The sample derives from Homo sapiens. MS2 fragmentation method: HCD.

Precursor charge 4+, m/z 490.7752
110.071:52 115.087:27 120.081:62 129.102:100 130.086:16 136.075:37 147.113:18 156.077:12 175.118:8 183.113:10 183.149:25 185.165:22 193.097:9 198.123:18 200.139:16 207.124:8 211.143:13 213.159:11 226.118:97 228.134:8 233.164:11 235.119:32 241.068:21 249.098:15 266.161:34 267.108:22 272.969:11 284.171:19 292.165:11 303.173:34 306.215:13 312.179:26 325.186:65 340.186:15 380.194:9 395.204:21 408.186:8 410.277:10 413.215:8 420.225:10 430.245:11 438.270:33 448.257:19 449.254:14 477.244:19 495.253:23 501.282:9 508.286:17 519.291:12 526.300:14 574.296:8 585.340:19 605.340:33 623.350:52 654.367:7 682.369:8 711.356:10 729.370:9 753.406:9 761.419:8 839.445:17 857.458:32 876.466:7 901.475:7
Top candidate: PQVLFAGYKVPHPLEHK - 0.99
Molecular formula: C94H142N24O22; Theoretical neutral mass: 1959.0731 Da; Precursor error: -0.7 ppm; Share of listed intensity explained: 80%
Peak assignments: 129.10: y1-H2O, 226.12: b2, 325.19: b3, 120.08: imm F, 623.35: y5, 110.07: imm H, 136.08: imm Y, 303.17: y5-H2O^2, 266.16: y2-H2O, 438.27: b4, 235.12: PH internal, 857.46: y7, 312.18: y5^2, 183.15: PL-CO internal, 267.11: EH internal, 185.17: VL-CO internal, 395.20: y3-H2O, 585.34: b5, 477.24: HPLE internal, 284.17: y2, 448.26: GYKV internal, 147.11: y1, 198.12: a2, 839.45: y7-H2O, 508.29: y4-H2O, 130.09: y1-NH3, 200.14: QV-CO internal, 249.10: EH-H2O internal, 340.19: PLE internal, 526.30: y4, 211.14: PL internal, 213.16: VL internal, 292.17: YK internal, 410.28: a4, 711.36: PHPLEH internal, 420.23: y7-H2O^2, 753.41: y13-NH3^2, 380.19: LEH internal, 207.12: PH-CO internal, 413.22: y3, 574.30: PHPLE internal, 228.13: QV internal, 876.47: b8